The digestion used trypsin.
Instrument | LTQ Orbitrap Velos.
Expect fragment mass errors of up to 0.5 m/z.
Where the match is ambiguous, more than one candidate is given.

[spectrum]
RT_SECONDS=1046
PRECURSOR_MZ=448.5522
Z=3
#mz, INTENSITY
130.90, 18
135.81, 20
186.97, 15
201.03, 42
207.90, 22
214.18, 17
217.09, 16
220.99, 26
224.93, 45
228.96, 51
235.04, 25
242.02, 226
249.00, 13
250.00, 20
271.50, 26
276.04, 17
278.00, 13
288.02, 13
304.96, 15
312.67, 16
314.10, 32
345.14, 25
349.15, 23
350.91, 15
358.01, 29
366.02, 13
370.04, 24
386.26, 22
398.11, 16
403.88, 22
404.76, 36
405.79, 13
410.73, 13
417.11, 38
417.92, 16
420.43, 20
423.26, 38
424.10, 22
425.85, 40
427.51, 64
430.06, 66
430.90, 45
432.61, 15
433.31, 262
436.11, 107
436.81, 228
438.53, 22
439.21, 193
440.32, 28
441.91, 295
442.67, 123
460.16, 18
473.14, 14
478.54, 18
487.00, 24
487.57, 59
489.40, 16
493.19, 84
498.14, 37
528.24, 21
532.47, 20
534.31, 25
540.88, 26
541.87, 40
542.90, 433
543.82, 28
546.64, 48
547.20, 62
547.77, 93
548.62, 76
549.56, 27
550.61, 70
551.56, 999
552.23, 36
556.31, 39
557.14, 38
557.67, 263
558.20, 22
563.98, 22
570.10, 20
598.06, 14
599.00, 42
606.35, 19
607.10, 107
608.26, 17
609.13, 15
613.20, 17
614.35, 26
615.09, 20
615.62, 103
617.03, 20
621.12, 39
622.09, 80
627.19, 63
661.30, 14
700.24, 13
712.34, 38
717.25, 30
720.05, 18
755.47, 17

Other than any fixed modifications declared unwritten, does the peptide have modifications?
No modification to report.

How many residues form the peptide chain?
Residues: 11.

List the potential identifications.
LQQCPFEDHVK
Certainty: firm, 99%

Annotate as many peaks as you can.
- y7(2+), 436.11
- y9(2+) +QC, 551.56
- y10(2+) +Q, 615.62
- b2 +LQ, 242.02
- b6, 717.25
- y9-18(2+), 542.90

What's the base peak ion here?
m/z 551.56 = y9(2+); the last 9 residues (QCPFEDHVK), charge 2+.